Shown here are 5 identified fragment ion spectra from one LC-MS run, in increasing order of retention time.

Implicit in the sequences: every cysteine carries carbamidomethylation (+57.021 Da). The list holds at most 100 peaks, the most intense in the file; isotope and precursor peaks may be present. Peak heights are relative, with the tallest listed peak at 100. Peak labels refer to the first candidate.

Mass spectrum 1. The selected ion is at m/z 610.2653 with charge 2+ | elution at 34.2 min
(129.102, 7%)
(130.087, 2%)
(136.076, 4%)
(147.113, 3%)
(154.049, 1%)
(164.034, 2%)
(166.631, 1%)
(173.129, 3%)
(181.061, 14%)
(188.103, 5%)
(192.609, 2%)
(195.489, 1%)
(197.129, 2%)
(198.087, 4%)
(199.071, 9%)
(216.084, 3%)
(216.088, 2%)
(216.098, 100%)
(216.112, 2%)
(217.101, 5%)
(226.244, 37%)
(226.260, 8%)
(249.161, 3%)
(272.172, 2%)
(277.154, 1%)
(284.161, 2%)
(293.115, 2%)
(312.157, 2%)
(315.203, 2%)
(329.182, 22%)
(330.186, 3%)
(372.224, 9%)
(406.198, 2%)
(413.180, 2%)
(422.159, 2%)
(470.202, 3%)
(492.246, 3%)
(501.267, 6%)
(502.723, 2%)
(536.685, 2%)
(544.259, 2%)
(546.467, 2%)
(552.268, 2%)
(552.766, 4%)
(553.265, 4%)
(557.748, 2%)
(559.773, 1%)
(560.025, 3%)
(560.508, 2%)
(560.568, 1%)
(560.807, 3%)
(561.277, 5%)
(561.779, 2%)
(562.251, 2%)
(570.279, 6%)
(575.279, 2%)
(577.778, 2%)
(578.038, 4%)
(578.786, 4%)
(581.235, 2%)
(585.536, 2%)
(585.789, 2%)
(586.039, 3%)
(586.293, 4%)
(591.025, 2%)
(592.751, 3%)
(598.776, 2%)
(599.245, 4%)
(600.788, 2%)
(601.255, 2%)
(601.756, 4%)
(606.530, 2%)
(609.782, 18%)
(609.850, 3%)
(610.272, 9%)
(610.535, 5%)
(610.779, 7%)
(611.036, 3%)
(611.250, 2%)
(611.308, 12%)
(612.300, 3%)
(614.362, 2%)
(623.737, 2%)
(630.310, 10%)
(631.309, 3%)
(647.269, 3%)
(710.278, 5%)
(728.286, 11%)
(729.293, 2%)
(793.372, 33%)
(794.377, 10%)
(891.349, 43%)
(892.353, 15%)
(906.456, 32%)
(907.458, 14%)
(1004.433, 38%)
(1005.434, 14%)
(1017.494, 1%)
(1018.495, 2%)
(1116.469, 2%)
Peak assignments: 129.102 y1-H2O+, 130.087 y1-NH3+, 136.076 imm. Y, 147.113 y1+, 188.103 a2+, 198.087 b2-H2O+, 199.071 b2-NH3+, 216.098 b2+, 217.101 b2+ 13C, 249.161 internal IY-CO, 277.154 internal IY, 293.115 internal YE, 312.157 b3-NH3+, 315.203 y3-H3PO4+, 329.182 b3+, 330.186 b3+ 13C, 372.224 y4-H3PO4+, 406.198 internal IYE, 413.180 y3+, 422.159 internal YEE, 470.202 y4+, 492.246 b4+, 501.267 y5-H3PO4+, 502.723 y8++, 557.748 y9-H2O++, 561.277 precursor-H3PO4++, 561.779 precursor-H3PO4++ 13C, 581.235 y5-H2O+, 599.245 y5+, 601.255 precursor-H2O++, 601.756 precursor-NH3++, 630.310 y6-H3PO4+, 631.309 y6-H3PO4+ 13C, 710.278 y6-H2O+, 728.286 y6+, 729.293 y6+ 13C, 793.372 y7-H3PO4+, 794.377 y7-H3PO4+ 13C, 891.349 y7+, 892.353 y7+ 13C, 906.456 y8-H3PO4+, 907.458 y8-H3PO4+ 13C, 1004.433 y8+, 1005.434 y8+ 13C
Top hit: SQIYEEGS[Phospho]VK - 99%

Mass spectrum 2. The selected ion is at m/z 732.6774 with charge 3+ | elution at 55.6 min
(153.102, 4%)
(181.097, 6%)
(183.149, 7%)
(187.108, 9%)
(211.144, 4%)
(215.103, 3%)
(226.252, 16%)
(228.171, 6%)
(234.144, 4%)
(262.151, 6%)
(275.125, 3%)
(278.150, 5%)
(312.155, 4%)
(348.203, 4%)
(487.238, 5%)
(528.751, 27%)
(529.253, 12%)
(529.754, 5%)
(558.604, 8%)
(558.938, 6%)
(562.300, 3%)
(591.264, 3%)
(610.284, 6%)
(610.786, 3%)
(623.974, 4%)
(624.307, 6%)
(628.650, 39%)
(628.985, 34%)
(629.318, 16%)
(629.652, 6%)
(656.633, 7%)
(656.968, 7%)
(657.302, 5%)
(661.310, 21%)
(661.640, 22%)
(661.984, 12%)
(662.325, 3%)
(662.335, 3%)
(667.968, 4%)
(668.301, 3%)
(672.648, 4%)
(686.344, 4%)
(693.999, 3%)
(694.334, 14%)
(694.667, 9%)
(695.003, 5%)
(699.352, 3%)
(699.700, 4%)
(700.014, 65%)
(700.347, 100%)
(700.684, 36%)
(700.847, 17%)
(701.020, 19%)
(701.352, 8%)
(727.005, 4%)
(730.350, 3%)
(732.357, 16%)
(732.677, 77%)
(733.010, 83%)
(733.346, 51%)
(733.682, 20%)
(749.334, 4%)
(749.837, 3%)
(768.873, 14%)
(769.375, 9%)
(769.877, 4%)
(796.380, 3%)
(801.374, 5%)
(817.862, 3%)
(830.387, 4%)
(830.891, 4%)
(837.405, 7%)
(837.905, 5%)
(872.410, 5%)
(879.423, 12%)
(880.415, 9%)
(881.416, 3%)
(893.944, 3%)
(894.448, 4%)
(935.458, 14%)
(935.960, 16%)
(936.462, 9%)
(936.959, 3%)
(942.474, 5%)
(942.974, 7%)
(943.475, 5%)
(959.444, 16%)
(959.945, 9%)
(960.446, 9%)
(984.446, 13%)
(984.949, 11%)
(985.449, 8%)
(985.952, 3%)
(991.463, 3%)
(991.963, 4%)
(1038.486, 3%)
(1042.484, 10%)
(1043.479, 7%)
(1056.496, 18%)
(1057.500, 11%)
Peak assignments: 183.149 internal PI-CO, 187.108 a2+, 211.144 internal PI, 215.103 b2+, 262.151 y2+, 275.125 internal HH, 312.155 b3+, 348.203 internal PIH, 487.238 y8-H3PO4++, 562.300 b5+, 661.310 y16+++, 661.640 y16+++ 13C, 694.334 y17+++, 694.667 y17+++ 13C, 695.003 y17+++ 13C2, 699.352 b6+, 700.014 precursor-H3PO4+++, 700.347 y12-H3PO4++, 700.847 y12-H3PO4++ 13C, 701.352 y12-H3PO4++ 13C2, 727.005 precursor-NH3+++, 732.677 precursor+++, 733.010 precursor+++ 13C, 733.346 precursor+++ 13C2, 733.682 precursor+++ 13C3, 749.334 y12++, 749.837 y12++ 13C, 768.873 y13-H3PO4++, 769.375 y13-H3PO4++ 13C, 769.877 y13-H3PO4++ 13C2, 817.862 y13++, 830.387 b14-NH3++, 830.891 b14-NH3++ 13C, 837.405 y14-H3PO4++, 837.905 y14-H3PO4++ 13C, 893.944 y15-H3PO4++, 894.448 y15-H3PO4++ 13C, 942.474 y16-H3PO4++, 942.974 y16-H3PO4++ 13C, 943.475 y16-H3PO4++ 13C2, 991.463 y16++, 991.963 y16++ 13C
Top hit: DVPIHHPLSELS[Phospho]DREESR - 95% or DVPIHHPLS[Phospho]ELSDREESR - 5%

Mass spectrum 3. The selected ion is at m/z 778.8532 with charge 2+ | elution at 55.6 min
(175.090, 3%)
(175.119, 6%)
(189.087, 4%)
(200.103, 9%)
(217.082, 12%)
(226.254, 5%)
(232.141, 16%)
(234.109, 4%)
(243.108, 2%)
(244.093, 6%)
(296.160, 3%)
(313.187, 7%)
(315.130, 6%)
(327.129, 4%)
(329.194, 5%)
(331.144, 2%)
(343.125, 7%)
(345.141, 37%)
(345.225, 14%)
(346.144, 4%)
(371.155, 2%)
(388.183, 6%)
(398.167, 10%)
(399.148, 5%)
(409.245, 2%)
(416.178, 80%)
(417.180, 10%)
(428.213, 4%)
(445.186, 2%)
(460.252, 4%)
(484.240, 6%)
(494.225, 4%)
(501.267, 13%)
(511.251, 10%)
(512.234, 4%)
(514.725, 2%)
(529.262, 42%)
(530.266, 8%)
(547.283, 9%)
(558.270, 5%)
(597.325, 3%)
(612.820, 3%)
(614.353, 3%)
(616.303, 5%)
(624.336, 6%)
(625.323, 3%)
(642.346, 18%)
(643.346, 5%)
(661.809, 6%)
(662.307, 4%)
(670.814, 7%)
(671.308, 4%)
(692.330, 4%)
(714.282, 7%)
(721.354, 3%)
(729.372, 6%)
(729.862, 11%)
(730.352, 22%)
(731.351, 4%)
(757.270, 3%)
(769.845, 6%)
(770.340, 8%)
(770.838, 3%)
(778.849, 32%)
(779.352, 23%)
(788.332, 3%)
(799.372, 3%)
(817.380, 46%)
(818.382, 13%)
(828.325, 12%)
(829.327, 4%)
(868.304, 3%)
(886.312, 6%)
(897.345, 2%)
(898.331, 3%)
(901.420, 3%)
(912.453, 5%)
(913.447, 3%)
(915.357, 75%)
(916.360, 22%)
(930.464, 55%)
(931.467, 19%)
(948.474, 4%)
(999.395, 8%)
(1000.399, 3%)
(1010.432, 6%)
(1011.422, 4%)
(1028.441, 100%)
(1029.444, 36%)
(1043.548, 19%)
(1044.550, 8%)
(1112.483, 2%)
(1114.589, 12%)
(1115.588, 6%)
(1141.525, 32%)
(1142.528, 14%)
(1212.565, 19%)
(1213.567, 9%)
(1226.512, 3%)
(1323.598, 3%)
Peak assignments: 175.119 y1+, 189.087 a2+, 200.103 internal QA, 217.082 b2+, 232.141 y2+, 244.093 internal DQ, 313.187 internal QAI, 315.130 internal DQA, 327.129 b3-H2O+, 345.141 b3+, 345.225 y3+, 346.144 b3+ 13C, 388.183 a4+, 398.167 b4-H2O+, 399.148 b4-NH3+, 416.178 b4+, 417.180 b4+ 13C, 428.213 internal DQAI, 460.252 y4+, 501.267 a5+, 511.251 b5-H2O+, 512.234 b5-NH3+, 514.725 y9++, 529.262 b5+, 530.266 b5+ 13C, 547.283 y5+, 614.353 a6+, 616.303 y6-H3PO4+, 624.336 b6-H2O+, 625.323 b6-NH3+, 642.346 b6+, 643.346 b6+ 13C, 661.809 y12-H2O++, 662.307 y12-H2O++ 13C, 670.814 y12++, 714.282 y6+, 729.372 b7+, 729.862 precursor-H3PO4++, 730.352 y7-H3PO4+, 731.351 y7-H3PO4+ 13C, 769.845 precursor-H2O++, 770.340 precursor-NH3++, 770.838 precursor-NH3++ 13C, 778.849 precursor++, 779.352 precursor++ 13C, 817.380 y8-H3PO4+, 818.382 y8-H3PO4+ 13C, 828.325 y7+, 829.327 y7+ 13C, 897.345 y8-H2O+, 898.331 y8-NH3+, 915.357 y8+, 916.360 y8+ 13C, 930.464 y9-H3PO4+, 931.467 y9-H3PO4+ 13C, 1011.422 y9-NH3+, 1028.441 y9+, 1029.444 y9+ 13C, 1043.548 y10-H3PO4+, 1044.550 y10-H3PO4+ 13C, 1114.589 y11-H3PO4+, 1115.588 y11-H3PO4+ 13C, 1141.525 y10+, 1142.528 y10+ 13C, 1212.565 y11+, 1213.567 y11+ 13C, 1323.598 y12-NH3+
Top hit: TDQAILSNS[Phospho]SDLGR - 99%

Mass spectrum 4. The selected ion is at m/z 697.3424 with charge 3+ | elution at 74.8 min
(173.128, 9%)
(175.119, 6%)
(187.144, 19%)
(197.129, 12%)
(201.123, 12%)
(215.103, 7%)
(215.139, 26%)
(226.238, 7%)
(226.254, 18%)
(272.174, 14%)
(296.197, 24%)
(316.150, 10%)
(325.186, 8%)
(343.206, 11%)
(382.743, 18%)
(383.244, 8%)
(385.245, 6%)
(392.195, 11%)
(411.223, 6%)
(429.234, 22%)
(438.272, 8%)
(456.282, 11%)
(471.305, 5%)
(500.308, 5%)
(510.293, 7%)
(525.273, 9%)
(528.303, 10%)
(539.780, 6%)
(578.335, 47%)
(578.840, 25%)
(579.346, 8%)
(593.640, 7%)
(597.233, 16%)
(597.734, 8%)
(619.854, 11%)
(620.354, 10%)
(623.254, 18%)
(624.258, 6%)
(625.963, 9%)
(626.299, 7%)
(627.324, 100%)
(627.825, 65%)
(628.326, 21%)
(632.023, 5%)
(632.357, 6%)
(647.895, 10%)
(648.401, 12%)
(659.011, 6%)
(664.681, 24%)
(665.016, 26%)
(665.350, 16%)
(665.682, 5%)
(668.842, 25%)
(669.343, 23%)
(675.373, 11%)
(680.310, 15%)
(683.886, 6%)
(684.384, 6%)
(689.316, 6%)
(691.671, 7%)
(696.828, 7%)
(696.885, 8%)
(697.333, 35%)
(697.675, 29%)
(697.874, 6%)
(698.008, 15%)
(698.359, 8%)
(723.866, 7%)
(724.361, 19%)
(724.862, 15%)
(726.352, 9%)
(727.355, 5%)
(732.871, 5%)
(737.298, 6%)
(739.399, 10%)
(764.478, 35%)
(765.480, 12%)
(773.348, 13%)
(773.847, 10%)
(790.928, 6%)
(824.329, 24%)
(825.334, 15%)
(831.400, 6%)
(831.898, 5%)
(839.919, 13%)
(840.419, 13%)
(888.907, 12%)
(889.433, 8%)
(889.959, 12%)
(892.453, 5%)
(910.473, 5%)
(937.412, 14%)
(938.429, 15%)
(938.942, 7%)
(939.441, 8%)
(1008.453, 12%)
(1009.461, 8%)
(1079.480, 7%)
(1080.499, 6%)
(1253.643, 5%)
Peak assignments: 173.128 internal TV-CO, 175.119 y1+, 187.144 a2+, 197.129 b2-H2O+, 201.123 internal TV, 215.103 internal VD, 215.139 b2+, 296.197 b3-H2O+, 316.150 internal TVD, 343.206 y3+, 382.743 y7++, 383.244 y7++ 13C, 411.223 b4-H2O+, 429.234 b4+, 471.305 y4+, 500.308 a5+, 510.293 b5-H2O+, 528.303 b5+, 578.335 y11-H3PO4++, 578.840 y11-H3PO4++ 13C, 579.346 y11-H3PO4++ 13C2, 625.963 y16+++, 626.299 y16+++ 13C, 627.324 y11++, 627.825 y11++ 13C, 628.326 y11++ 13C2, 664.681 precursor-H3PO4+++, 665.016 precursor-H3PO4+++ 13C, 665.350 precursor-H3PO4+++ 13C2, 665.682 precursor-H3PO4+++ 13C3, 668.842 y12-H3PO4++, 669.343 y12-H3PO4++ 13C, 691.671 precursor-NH3+++, 732.871 y13-H3PO4++, 739.399 b7-H3PO4+, 764.478 y7+, 765.480 y7+ 13C, 773.348 y13-NH3++, 773.847 y13-NH3++ 13C, 831.400 y14++, 831.898 y14++ 13C, 839.919 y15-H3PO4++, 840.419 y15-H3PO4++ 13C, 888.907 y15++, 1253.643 y11+
Top hit: LTVDVQT[Phospho]PPQS[Phospho]PPVKPAR - 99%

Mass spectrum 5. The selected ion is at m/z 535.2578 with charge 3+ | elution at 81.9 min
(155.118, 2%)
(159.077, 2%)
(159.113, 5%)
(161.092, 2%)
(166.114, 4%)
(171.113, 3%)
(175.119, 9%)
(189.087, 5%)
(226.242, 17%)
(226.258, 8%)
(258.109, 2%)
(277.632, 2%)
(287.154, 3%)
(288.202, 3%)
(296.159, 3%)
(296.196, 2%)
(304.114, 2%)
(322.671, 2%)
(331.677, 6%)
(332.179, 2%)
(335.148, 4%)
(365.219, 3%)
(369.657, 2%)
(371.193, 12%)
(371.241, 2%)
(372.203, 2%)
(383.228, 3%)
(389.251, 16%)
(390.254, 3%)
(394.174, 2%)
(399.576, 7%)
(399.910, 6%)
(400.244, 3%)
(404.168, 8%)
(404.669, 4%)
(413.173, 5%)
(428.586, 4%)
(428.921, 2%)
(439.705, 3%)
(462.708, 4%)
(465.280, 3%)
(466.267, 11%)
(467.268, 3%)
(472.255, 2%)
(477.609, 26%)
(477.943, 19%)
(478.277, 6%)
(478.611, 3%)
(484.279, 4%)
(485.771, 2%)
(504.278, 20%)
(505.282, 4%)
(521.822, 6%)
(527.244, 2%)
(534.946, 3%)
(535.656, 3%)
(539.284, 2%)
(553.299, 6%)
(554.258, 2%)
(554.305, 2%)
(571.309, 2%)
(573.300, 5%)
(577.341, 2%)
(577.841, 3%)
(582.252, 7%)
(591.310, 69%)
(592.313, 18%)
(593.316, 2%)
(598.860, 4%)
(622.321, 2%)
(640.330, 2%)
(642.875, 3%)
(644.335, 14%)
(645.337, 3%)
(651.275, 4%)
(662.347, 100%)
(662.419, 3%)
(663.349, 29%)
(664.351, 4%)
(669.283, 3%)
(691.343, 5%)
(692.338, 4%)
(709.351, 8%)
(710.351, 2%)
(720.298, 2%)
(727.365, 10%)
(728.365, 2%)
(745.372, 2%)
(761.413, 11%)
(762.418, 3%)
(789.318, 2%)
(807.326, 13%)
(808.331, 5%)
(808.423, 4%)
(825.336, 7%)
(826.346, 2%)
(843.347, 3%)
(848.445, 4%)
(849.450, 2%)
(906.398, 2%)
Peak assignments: 159.077 internal AS, 161.092 a2+, 171.113 internal VA, 175.119 y1+, 189.087 b2+, 258.109 b3-H3PO4+, 287.154 y5-H2O++, 288.202 y2+, 296.159 y5++, 304.114 internal SDT, 322.671 y6-H2O++, 331.677 y6++, 332.179 y6++ 13C, 371.193 b4-H3PO4+, 371.241 y3-H2O+, 372.203 y7-H2O++, 389.251 y3+, 390.254 y3+ 13C, 394.174 internal S[Phospho]LL, 484.279 b5-H3PO4+, 504.278 y4+, 505.282 y4+ 13C, 554.258 a5+, 571.309 b6-H3PO4+, 573.300 y5-H2O+, 582.252 b5+, 591.310 y5+, 592.313 y5+ 13C, 593.316 y5+ 13C2, 644.335 y6-H2O+, 645.337 y6-H2O+ 13C, 651.275 b6-H2O+, 662.347 y6+, 663.349 y6+ 13C, 664.351 y6+ 13C2, 669.283 b6+, 745.372 b8-H3PO4+, 761.413 y7+, 762.418 y7+ 13C, 825.336 b8-H2O+, 826.346 b8-H2O+ 13C, 843.347 b8+, 848.445 y8+, 849.450 y8+ 13C
Top hit: TSS[Phospho]LLSSSVASDTLR - 90%

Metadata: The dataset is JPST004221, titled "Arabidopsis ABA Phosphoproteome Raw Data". The sample originates from Arabidopsis thaliana. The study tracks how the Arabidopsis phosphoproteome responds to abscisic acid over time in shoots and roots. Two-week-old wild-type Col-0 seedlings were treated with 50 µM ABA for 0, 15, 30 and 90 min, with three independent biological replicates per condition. The sample: strain: Col-0; genotype: wild type; material: root; treatment: abscisic acid (ABA); dose: 50 µM; time: 0 min; extract: phosphopeptide enrichment (HAMMOC). The protein sample was treated with trypsin for digestion. Measured on Q Exactive (HCD).